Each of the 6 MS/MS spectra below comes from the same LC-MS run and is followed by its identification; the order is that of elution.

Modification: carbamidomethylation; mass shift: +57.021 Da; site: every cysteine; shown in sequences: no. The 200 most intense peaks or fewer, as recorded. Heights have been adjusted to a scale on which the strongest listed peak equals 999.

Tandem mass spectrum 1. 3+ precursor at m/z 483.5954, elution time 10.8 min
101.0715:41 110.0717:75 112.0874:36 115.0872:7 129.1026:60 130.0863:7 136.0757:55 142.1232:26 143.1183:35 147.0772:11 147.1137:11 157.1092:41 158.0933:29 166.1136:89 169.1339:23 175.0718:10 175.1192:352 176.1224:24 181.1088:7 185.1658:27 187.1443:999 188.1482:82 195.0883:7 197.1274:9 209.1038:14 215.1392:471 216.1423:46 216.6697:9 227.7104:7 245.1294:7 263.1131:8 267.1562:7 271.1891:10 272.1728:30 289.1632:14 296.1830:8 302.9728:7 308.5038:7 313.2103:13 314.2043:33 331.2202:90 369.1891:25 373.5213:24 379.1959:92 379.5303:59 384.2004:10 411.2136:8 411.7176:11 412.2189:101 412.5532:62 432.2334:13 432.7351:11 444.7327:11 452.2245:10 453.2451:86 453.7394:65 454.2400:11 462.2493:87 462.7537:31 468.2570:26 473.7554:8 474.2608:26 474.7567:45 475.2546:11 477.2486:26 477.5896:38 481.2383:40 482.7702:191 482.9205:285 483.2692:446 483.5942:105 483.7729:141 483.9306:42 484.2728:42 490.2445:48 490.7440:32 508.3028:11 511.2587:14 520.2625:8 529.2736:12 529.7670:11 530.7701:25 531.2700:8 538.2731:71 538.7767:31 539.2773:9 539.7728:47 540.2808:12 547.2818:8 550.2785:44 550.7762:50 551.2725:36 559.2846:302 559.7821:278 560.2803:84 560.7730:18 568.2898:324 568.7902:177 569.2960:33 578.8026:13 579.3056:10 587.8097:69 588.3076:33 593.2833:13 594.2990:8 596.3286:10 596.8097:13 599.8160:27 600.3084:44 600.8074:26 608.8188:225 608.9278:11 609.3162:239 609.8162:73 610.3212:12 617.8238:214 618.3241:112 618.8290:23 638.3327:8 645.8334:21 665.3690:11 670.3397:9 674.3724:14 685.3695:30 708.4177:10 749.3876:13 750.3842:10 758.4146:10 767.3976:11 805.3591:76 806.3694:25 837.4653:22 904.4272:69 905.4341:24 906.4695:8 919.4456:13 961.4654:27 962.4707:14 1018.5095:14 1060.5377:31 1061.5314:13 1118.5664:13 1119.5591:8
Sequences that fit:
1. TIVPDRPSHDRR [high, 99%]
Formula: C60H101N23O19
Calculated monoisotopic mass: 1447.7644 Da
Mass error: -0.0 ppm
From protein: dTDP-glucose 4,6-dehydratase (strE, Q0RH42)
Labelled peaks: 110.0717 (imm. H), 112.0874 (imm. R-NH3), 157.1092 (y1-H2O), 158.0933 (y1-NH3), 166.1136 (y2²⁺), 175.1192 (y1), 176.1224 (y1 isotope), 187.1443 (a2), 188.1482 (a2 isotope), 197.1274 (b2-H2O), 215.1392 (b2), 216.1423 (b2 isotope), 313.2103 (y2-H2O), 314.2043 (b3), 331.2202 (y2), 369.1891 (int PDR), 379.1959 (y9³⁺), 379.5303 (y9³⁺ isotope), 384.2004 (y6²⁺), 412.2189 (y10³⁺), 412.5532 (y10³⁺ isotope), 453.2451 (y7-H2O²⁺), 453.7394 (y7-NH3²⁺), 454.2400 (y7-NH3²⁺ isotope), 462.2493 (y7²⁺), 462.7537 (y7²⁺ isotope), 468.2570 (int VPDR), 477.5896 (p-H2O³⁺), 483.5942 (p³⁺), 483.9306 (p³⁺ isotope), 550.7762 (b10-H2O²⁺), 551.2725 (b10-H2O²⁺ isotope), 559.2846 (y9-H2O²⁺), 559.7821 (y9-H2O²⁺ isotope), 560.2803 (y9-H2O²⁺ 2nd isotope), 568.2898 (y9²⁺), 568.7902 (y9²⁺ isotope), 569.2960 (y9²⁺ 2nd isotope), 593.2833 (int PSHDR), 608.8188 (y10-H2O²⁺), 609.3162 (y10-NH3²⁺), 609.8162 (y10-NH3²⁺ isotope), 610.3212 (y10-NH3²⁺ 2nd isotope), 617.8238 (y10²⁺), 618.3241 (y10²⁺ isotope), 618.8290 (y10²⁺ 2nd isotope), 665.3690 (b6-NH3), 670.3397 (y5), 674.3724 (y11²⁺), 749.3876 (y6-H2O), 750.3842 (y6-H2O isotope), 767.3976 (y6), 906.4695 (y7-NH3), 1118.5664 (b10)

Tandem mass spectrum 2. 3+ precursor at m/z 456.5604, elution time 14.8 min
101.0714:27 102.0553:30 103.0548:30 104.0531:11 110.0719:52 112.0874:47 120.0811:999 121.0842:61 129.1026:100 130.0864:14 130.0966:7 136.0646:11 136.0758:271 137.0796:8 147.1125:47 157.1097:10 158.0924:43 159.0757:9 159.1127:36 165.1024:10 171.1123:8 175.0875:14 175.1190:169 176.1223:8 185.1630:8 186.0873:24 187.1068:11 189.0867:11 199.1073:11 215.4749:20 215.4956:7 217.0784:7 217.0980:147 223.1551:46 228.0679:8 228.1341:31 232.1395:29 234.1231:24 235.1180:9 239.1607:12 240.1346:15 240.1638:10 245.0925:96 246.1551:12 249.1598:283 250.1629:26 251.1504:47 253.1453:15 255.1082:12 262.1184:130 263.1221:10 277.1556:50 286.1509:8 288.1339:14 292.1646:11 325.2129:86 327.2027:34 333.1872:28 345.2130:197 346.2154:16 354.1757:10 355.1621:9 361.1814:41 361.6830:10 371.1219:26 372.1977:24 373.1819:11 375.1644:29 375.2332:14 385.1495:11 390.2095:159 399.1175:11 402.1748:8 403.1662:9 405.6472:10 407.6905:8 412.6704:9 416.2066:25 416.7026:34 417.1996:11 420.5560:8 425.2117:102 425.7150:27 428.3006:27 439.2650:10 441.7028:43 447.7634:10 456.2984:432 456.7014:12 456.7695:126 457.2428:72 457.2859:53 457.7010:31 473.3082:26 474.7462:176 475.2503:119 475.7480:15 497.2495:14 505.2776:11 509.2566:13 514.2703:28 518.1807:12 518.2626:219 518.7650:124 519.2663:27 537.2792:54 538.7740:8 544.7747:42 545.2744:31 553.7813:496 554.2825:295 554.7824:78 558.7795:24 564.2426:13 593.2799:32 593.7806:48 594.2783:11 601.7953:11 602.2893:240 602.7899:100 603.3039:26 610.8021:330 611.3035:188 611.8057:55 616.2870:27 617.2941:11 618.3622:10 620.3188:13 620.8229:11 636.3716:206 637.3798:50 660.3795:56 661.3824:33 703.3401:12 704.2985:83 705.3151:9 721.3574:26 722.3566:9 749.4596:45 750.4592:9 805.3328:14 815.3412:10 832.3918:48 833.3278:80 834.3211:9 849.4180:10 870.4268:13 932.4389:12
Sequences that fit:
1. FNASVQSESSRR [high, 99%]
Formula: C55H90N20O21
Calculated monoisotopic mass: 1366.6589 Da
Mass error: +0.3 ppm
From protein: Uncharacterized protein (FRAAL1141, Q0RRL3)
Labelled peaks: 101.0714 (imm. Q), 102.0553 (imm. E), 112.0874 (imm. R-NH3), 120.0811 (imm. F), 121.0842 (imm. F isotope), 157.1097 (y1-H2O), 158.0924 (y1-NH3), 159.0757 (int AS), 159.1127 (int SV-CO), 175.1190 (y1), 176.1223 (y1 isotope), 186.0873 (int NA), 187.1068 (int SV), 228.1341 (int VQ), 234.1231 (a2), 245.0925 (b2-NH3), 253.1453 (y4²⁺), 262.1184 (b2), 263.1221 (b2 isotope), 361.1814 (y6²⁺), 361.6830 (y6²⁺ isotope), 402.1748 (b4-H2O), 416.2066 (y7-H2O²⁺), 416.7026 (y7-NH3²⁺), 425.2117 (y7²⁺), 425.7150 (y7²⁺ isotope), 474.7462 (y8²⁺), 475.2503 (y8²⁺ isotope), 475.7480 (y8²⁺ 2nd isotope), 509.2566 (y9-H2O²⁺), 518.2626 (y9²⁺), 518.7650 (y9²⁺ isotope), 519.2663 (y9²⁺ 2nd isotope), 544.7747 (y10-H2O²⁺), 545.2744 (y10-H2O²⁺ isotope), 553.7813 (y10²⁺), 554.2825 (y10²⁺ isotope), 554.7824 (y10²⁺ 2nd isotope), 601.7953 (y11-H2O²⁺), 602.2893 (y11-NH3²⁺), 602.7899 (y11-NH3²⁺ isotope), 610.8021 (y11²⁺), 611.3035 (y11²⁺ isotope), 611.8057 (y11²⁺ 2nd isotope), 721.3574 (y6), 722.3566 (y6 isotope), 832.3918 (y7-NH3), 849.4180 (y7)
Another precursor seems to contribute: YIYKPTK/2 at m/z 456.76, with 147.1125 (y1), 277.1556 (b2), 345.2130 (y3), 473.3082 (y4), 636.3716 (y5), 749.4596 (y6)

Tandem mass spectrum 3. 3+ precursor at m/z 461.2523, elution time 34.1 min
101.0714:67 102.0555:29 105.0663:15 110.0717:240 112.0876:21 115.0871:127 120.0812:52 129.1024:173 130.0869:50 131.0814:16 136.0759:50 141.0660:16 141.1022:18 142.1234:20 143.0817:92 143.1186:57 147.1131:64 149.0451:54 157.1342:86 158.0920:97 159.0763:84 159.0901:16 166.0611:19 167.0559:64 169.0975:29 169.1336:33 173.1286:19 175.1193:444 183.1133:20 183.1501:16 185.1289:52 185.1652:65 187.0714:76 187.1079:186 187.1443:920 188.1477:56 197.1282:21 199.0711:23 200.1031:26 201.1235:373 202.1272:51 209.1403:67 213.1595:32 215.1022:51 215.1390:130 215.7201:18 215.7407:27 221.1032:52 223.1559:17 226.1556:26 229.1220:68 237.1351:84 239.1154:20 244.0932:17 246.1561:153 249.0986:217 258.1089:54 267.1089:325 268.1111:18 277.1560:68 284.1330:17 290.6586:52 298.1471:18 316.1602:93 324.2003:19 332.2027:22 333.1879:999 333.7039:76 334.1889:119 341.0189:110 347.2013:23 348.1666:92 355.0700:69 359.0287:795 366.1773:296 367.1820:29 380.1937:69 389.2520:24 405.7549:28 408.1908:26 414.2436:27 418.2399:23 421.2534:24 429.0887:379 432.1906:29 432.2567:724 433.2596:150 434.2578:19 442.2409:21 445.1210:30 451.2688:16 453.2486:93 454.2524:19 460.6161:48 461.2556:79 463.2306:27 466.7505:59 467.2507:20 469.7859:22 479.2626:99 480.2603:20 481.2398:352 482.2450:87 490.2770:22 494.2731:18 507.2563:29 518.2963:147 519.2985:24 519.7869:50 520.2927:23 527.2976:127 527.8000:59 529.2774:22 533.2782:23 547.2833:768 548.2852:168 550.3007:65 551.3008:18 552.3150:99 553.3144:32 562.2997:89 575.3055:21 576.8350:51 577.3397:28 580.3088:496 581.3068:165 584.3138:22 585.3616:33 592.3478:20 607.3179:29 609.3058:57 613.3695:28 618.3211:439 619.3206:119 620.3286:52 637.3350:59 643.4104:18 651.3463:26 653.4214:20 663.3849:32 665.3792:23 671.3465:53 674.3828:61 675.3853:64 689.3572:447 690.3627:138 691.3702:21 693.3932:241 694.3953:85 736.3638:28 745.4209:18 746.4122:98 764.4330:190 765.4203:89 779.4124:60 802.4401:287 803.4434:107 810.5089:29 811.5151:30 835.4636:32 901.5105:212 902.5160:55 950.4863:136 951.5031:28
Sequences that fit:
1. TIEHVLAADVSAR [high, 99%]
Formula: C59H100N18O20
Calculated monoisotopic mass: 1380.7361 Da
Mass error: -0.8 ppm
From protein: Small RNA 2'-O-methyltransferase (FRAAL0279, Q0RTY9)
Labelled peaks: 102.0555 (imm. E), 110.0717 (imm. H), 112.0876 (imm. R-NH3), 115.0871 (int AA-CO), 131.0814 (int SA-CO), 141.0660 (int SA-H2O), 143.0817 (int AA), 157.1342 (int LA-CO), 158.0920 (y1-NH3), 159.0763 (int SA), 169.0975 (int VS-H2O), 175.1193 (y1), 185.1289 (int LA), 185.1652 (int VL-CO), 187.0714 (int AD), 187.1079 (int VS), 187.1443 (a2), 188.1477 (a2 isotope), 197.1282 (b2-H2O), 209.1403 (int HV-CO), 213.1595 (int VL), 215.1022 (int DV), 215.1390 (b2), 237.1351 (int HV), 239.1154 (int EH-CO), 246.1561 (y2), 249.0986 (int EH-H2O), 258.1089 (int AAD), 267.1089 (int EH), 268.1111 (int EH isotope), 290.6586 (b5²⁺), 316.1602 (y3-NH3), 333.1879 (y3), 334.1889 (y3 isotope), 347.2013 (b6²⁺), 348.1666 (int EHV-H2O), 366.1773 (int EHV), 367.1820 (int EHV isotope), 380.1937 (int IEH), 414.2436 (y4-H2O), 418.2399 (b8²⁺), 421.2534 (int HVLA), 432.2567 (y4), 433.2596 (y4 isotope), 453.2486 (a4), 454.2524 (a4 isotope), 461.2556 (p³⁺), 463.2306 (b4-H2O), 466.7505 (b9-H2O²⁺), 467.2507 (b9-H2O²⁺ isotope), 479.2626 (int IEHV), 481.2398 (b4), 482.2450 (b4 isotope), 519.7869 (y10²⁺), 520.2927 (y10²⁺ isotope), 529.2774 (y5-H2O), 547.2833 (y5), 548.2852 (y5 isotope), 552.3150 (a5), 553.3144 (a5 isotope), 562.2997 (b5-H2O), 575.3055 (y11-H2O²⁺), 580.3088 (b5), 581.3068 (b5 isotope), 584.3138 (y11²⁺), 618.3211 (y6), 619.3206 (y6 isotope), 620.3286 (y6 2nd isotope), 671.3465 (y7-H2O), 675.3853 (b6-H2O), 689.3572 (y7), 690.3627 (y7 isotope), 691.3702 (p²⁺), 693.3932 (b6), 694.3953 (b6 isotope), 746.4122 (b7-H2O), 764.4330 (b7), 802.4401 (y8), 803.4434 (y8 isotope), 835.4636 (b8), 901.5105 (y9), 902.5160 (y9 isotope), 950.4863 (b9)

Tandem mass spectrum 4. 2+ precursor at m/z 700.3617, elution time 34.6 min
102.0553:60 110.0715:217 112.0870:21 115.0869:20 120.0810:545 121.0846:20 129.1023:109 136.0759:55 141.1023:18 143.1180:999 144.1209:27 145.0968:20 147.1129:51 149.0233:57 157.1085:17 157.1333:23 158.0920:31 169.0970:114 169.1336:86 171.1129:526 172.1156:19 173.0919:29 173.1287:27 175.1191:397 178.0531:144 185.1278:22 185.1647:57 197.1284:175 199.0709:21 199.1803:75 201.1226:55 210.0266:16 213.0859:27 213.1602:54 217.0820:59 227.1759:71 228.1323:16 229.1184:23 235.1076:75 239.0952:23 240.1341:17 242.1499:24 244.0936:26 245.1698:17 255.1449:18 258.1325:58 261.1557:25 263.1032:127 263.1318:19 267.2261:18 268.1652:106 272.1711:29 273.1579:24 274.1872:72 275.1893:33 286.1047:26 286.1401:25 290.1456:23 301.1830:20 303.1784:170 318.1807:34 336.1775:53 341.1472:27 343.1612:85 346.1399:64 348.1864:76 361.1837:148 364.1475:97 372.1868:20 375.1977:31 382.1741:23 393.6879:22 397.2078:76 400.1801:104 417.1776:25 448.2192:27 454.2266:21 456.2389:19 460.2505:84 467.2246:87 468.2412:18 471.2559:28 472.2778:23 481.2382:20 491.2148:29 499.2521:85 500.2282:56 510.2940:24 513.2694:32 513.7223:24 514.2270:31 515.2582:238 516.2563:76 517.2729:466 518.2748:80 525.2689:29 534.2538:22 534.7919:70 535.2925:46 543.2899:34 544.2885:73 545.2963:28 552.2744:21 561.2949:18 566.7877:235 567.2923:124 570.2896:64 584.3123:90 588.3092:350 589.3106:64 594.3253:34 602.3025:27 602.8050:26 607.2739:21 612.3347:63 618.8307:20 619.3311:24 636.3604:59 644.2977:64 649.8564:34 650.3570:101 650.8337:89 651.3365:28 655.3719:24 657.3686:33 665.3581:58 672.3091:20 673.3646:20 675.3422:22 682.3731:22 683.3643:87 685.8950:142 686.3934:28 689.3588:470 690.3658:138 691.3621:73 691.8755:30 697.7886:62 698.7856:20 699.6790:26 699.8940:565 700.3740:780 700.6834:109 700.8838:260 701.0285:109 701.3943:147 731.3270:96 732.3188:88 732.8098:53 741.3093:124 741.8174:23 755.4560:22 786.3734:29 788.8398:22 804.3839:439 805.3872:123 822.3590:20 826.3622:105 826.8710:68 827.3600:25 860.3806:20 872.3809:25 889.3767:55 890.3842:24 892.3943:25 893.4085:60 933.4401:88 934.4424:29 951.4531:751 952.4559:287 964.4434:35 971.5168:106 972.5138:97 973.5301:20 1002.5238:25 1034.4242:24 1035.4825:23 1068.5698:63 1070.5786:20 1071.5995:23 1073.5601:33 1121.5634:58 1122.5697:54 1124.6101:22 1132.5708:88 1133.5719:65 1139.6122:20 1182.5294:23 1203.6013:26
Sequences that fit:
1. VPAPDQAM[+15.9949]LISGGK [fairly high, 90%]
Formula: C60H102N16O20S
Calculated monoisotopic mass: 1398.7177 Da
Mass error: -6.3 ppm
From protein: Membrane protein (Partial) putative signaling pathway G-protein coupled receptor protein (FRAAL0521, Q0RTA5)
Labelled peaks: 129.1023 (y1-H2O), 147.1129 (y1), 169.1336 (a2), 197.1284 (b2), 261.1557 (y3), 268.1652 (b3), 348.1864 (y4), 566.7877 (y11²⁺), 567.2923 (y11²⁺ isotope), 602.3025 (y12²⁺), 602.8050 (y12²⁺ isotope), 618.8307 (y13-CH4SO²⁺), 619.3311 (y13-CH4SO²⁺ isotope), 650.8337 (y13²⁺), 651.3365 (y13²⁺ isotope), 971.5168 (y10-CH4SO), 972.5138 (y10-CH4SO isotope), 1068.5698 (y11-CH4SO), 1121.5634 (b11-H2O), 1122.5697 (b11-H2O isotope), 1132.5708 (y11), 1133.5719 (y11 isotope), 1139.6122 (y12-CH4SO), 1203.6013 (y12)

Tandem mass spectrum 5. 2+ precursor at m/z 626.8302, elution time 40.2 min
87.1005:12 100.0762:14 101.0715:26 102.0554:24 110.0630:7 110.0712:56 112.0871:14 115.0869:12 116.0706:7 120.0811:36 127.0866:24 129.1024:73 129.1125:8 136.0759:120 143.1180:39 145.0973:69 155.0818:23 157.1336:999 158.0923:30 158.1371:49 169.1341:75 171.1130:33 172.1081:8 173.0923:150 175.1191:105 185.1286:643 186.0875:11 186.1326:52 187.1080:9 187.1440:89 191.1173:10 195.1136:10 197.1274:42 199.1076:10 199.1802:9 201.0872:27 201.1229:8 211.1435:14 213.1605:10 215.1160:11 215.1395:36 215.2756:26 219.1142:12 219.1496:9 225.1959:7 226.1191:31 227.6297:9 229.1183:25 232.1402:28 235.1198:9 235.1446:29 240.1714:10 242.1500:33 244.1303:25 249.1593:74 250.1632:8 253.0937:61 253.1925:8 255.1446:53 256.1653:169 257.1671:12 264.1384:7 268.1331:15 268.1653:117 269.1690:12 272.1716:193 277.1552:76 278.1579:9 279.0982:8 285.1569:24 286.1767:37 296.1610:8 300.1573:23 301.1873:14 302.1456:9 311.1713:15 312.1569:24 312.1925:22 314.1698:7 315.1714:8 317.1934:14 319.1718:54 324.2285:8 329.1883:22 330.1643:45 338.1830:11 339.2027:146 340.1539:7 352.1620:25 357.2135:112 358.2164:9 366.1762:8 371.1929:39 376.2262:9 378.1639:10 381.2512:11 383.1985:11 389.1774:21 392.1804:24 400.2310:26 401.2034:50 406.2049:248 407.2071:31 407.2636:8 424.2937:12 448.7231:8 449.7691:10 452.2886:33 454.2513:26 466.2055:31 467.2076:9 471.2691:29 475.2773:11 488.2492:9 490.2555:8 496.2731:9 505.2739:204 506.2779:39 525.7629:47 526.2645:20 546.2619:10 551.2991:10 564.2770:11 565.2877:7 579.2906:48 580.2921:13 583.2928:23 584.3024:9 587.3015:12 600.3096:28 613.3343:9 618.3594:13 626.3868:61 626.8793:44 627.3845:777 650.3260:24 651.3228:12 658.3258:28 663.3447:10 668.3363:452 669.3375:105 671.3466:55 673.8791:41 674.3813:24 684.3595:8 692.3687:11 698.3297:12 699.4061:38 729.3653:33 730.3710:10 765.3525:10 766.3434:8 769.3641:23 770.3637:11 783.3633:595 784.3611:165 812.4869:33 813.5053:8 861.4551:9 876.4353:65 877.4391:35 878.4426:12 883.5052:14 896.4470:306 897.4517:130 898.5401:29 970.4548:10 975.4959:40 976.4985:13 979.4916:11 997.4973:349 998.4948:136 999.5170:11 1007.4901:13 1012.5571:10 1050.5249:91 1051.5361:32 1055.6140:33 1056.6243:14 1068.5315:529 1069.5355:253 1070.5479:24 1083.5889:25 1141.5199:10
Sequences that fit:
1. AIATLDYVSSGR [high, 99%]
Formula: C54H89N15O19
Calculated monoisotopic mass: 1251.6459 Da
Mass error: -0.1 ppm
From protein: FMNH2-utilizing oxygenase (FRAAL4885, Q0RG63)
Labelled peaks: 112.0871 (imm. R-NH3), 129.1125 (imm. R), 136.0759 (imm. Y), 145.0973 (int AT-CO), 155.0818 (int AT-H2O), 157.1336 (a2), 158.0923 (y1-NH3), 158.1371 (a2 isotope), 173.0923 (int AT), 175.1191 (y1), 185.1286 (b2), 186.1326 (b2 isotope), 187.1080 (int VS), 187.1440 (int TL-CO), 197.1274 (int TL-H2O), 201.1229 (int LD-CO), 215.1160 (y2-NH3), 215.1395 (int TL), 229.1183 (int LD), 232.1402 (y2), 256.1653 (b3), 257.1671 (b3 isotope), 268.1653 (int IAT-H2O), 269.1690 (int IAT-H2O isotope), 279.0982 (int DY), 286.1767 (int IAT), 302.1456 (y3-NH3), 312.1569 (int TLD-H2O), 319.1718 (y3), 330.1643 (int TLD), 339.2027 (b4-H2O), 357.2135 (b4), 358.2164 (b4 isotope), 378.1639 (int DYV), 389.1774 (y4-NH3), 392.1804 (int LDY), 401.2034 (int ATLD), 406.2049 (y4), 407.2071 (y4 isotope), 448.7231 (y8²⁺), 452.2886 (b5-H2O), 488.2492 (y5-NH3), 505.2739 (y5), 506.2779 (y5 isotope), 525.7629 (y10-H2O²⁺), 526.2645 (y10-H2O²⁺ isotope), 650.3260 (y6-H2O), 668.3363 (y6), 669.3375 (y6 isotope), 765.3525 (y7-H2O), 766.3434 (y7-NH3), 783.3633 (y7), 784.3611 (y7 isotope), 896.4470 (y8), 897.4517 (y8 isotope), 979.4916 (y9-H2O), 997.4973 (y9), 998.4948 (y9 isotope), 1050.5249 (y10-H2O), 1051.5361 (y10-H2O isotope), 1068.5315 (y10), 1069.5355 (y10 isotope), 1070.5479 (y10 2nd isotope)

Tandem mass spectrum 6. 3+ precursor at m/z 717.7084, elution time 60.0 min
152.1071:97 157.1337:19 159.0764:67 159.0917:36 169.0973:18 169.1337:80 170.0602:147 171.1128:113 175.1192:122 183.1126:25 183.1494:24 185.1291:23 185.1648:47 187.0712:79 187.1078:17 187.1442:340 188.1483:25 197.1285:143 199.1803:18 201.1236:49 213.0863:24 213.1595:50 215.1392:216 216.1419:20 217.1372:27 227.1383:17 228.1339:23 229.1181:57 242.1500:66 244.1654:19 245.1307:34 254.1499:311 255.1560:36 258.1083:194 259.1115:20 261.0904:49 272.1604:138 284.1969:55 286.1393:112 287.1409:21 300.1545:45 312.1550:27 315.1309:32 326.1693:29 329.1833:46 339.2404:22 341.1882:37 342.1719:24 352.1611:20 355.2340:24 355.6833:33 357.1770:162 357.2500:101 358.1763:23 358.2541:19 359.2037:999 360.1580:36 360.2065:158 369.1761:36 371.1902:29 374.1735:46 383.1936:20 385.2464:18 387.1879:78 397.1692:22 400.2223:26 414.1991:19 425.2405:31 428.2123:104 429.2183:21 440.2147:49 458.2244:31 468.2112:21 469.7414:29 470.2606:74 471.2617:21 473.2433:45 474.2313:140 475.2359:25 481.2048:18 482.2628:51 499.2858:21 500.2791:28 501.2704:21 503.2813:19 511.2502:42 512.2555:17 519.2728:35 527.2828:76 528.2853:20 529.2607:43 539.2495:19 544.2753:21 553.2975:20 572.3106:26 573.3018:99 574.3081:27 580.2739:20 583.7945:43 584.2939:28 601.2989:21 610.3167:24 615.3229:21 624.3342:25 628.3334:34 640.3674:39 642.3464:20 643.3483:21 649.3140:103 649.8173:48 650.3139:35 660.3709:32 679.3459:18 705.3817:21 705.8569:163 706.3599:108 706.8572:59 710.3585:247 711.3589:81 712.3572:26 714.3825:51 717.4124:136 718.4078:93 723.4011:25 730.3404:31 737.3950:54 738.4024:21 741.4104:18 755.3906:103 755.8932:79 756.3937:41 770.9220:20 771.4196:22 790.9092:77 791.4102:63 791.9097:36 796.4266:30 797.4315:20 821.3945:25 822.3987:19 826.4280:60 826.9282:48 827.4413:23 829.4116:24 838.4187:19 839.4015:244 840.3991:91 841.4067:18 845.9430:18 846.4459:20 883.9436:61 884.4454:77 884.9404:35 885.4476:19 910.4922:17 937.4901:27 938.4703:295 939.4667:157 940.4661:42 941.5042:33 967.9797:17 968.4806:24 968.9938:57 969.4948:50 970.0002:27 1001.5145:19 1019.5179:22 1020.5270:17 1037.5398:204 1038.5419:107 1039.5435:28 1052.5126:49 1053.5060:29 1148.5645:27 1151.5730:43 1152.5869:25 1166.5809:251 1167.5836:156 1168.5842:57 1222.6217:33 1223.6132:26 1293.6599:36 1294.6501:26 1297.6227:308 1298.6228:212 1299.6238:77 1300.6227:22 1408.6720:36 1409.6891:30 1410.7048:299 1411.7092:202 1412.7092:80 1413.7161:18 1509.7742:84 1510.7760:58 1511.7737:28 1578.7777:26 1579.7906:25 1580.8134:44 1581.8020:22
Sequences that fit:
1. LTGLDAAVLMEVVEHVDPSR [high, 99%]
Formula: C93H155N25O31S
Calculated monoisotopic mass: 2150.1042 Da
Mass error: -0.4 ppm
From protein: Small RNA 2'-O-methyltransferase (FRAAL0279, Q0RTY9)
Labelled peaks: 159.0764 (int TG), 171.1128 (int GL), 175.1192 (y1), 185.1648 (int VL-CO), 187.0712 (int DA), 187.1442 (a2), 188.1483 (a2 isotope), 197.1285 (b2-H2O), 201.1236 (int LD-CO), 213.0863 (int DP), 213.1595 (int VL), 215.1392 (b2), 216.1419 (b2 isotope), 217.1372 (int LM-CO), 229.1181 (int LD), 242.1500 (int AAV), 244.1654 (a3), 245.1307 (int LM), 254.1499 (b3-H2O), 255.1560 (b3-H2O isotope), 258.1083 (int DAA), 259.1115 (int DAA isotope), 261.0904 (int ME), 272.1604 (b3), 284.1969 (int AVL), 286.1393 (int GLD), 287.1409 (int GLD isotope), 300.1545 (int LDA), 312.1550 (int VDP), 352.1611 (int HVD), 355.2340 (int AAVL), 355.6833 (y6²⁺), 357.1770 (int GLDA), 357.2500 (a4), 358.2541 (a4 isotope), 359.2037 (y3), 360.1580 (int MEV), 360.2065 (y3 isotope), 371.1902 (int LDAA), 374.1735 (int LME), 385.2464 (b4), 387.1879 (int TGLD), 469.7414 (y8²⁺), 473.2433 (int VLME), 474.2313 (y4), 475.2359 (y4 isotope), 481.2048 (int EHVD), 482.2628 (b5-H2O), 519.2728 (y9²⁺), 553.2975 (b6-H2O), 573.3018 (y5), 574.3081 (y5 isotope), 583.7945 (y10²⁺), 584.2939 (y10²⁺ isotope), 624.3342 (b7-H2O), 642.3464 (b7), 649.3140 (y11²⁺), 649.8173 (y11²⁺ isotope), 650.3139 (y11²⁺ 2nd isotope), 705.8569 (y12²⁺), 706.3599 (y12²⁺ isotope), 706.8572 (y12²⁺ 2nd isotope), 710.3585 (y6), 711.3589 (y6 isotope), 712.3572 (y6 2nd isotope), 723.4011 (b8-H2O), 741.4104 (b8), 755.3906 (y13²⁺), 755.8932 (y13²⁺ isotope), 756.3937 (y13²⁺ 2nd isotope), 790.9092 (y14²⁺), 791.4102 (y14²⁺ isotope), 791.9097 (y14²⁺ 2nd isotope), 821.3945 (y7-H2O), 822.3987 (y7-H2O isotope), 826.4280 (y15²⁺), 826.9282 (y15²⁺ isotope), 839.4015 (y7), 840.3991 (y7 isotope), 841.4067 (y7 2nd isotope), 883.9436 (y16²⁺), 884.4454 (y16²⁺ isotope), 884.9404 (y16²⁺ 2nd isotope), 885.4476 (y16²⁺ 3rd isotope), 938.4703 (y8), 939.4667 (y8 isotope), 940.4661 (y8 2nd isotope), 968.9938 (y18²⁺), 969.4948 (y18²⁺ isotope), 970.0002 (y18²⁺ 2nd isotope), 1019.5179 (y19²⁺), 1037.5398 (y9), 1038.5419 (y9 isotope), 1039.5435 (y9 2nd isotope), 1148.5645 (y10-H2O), 1166.5809 (y10), 1167.5836 (y10 isotope), 1168.5842 (y10 2nd isotope), 1297.6227 (y11), 1298.6228 (y11 isotope), 1299.6238 (y11 2nd isotope), 1300.6227 (y11 3rd isotope), 1410.7048 (y12), 1411.7092 (y12 isotope), 1412.7092 (y12 2nd isotope), 1413.7161 (y12 3rd isotope), 1509.7742 (y13), 1510.7760 (y13 isotope), 1511.7737 (y13 2nd isotope), 1580.8134 (y14)

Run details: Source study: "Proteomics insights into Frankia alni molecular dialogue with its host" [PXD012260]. Taxonomy: Frankia alni ACN14a. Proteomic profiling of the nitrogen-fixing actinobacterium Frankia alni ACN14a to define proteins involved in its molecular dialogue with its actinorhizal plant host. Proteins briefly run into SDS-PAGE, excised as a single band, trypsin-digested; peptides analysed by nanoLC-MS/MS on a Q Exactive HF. The sample: strain: ACN14a. Proteins were cut into peptides with trypsin.